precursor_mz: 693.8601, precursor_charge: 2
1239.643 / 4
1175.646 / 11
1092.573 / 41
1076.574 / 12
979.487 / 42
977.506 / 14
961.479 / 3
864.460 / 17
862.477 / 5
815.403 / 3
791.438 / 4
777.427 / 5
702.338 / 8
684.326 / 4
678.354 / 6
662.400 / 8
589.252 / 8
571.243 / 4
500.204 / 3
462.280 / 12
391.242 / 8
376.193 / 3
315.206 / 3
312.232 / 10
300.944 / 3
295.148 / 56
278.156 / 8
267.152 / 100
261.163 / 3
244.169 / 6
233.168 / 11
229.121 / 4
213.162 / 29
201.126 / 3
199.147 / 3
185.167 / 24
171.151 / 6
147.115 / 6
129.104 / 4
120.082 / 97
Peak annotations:
* 147.12 = y1 +K
* 278.16 = y2 +M
* 391.24 = y3 +L
* 462.28 = y4 +A
* 662.40 = y6 +SI
* 777.43 = y7 +D
* 864.46 = y8 +S
* 979.49 = y9 +D
* 1092.57 = y10 +I
* 1239.64 = y11 +F
* 295.15 = b2 +FF
* 129.10 = y1-H2O
* 961.48 = y9-H2O
* 267.15 = a2
* 201.13 = int. SI
* 229.12 = int. ID
* 233.17 = int. FI-CO
* 261.16 = int. FI
* 376.19 = int. FID
* 120.08 = imm(F)
Matches:
#1 FFIDSDSIALMK, 99%
Mods: none
Monoisotopic mass: 1385.6901 Da
Precursor error: +11.2 ppm
Matched intensity: 72%
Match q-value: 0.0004
Stretches of unproven order: S7-I8

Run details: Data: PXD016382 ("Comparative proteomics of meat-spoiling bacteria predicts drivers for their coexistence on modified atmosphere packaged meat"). Recorded for this sample: material: bacterial cells; medium: meat simulation medium; time: exponential growth phase. Enzyme used for proteolysis: trypsin. The instrument in this experiment was Q Exactive HF-X; ions were fragmented by HCD.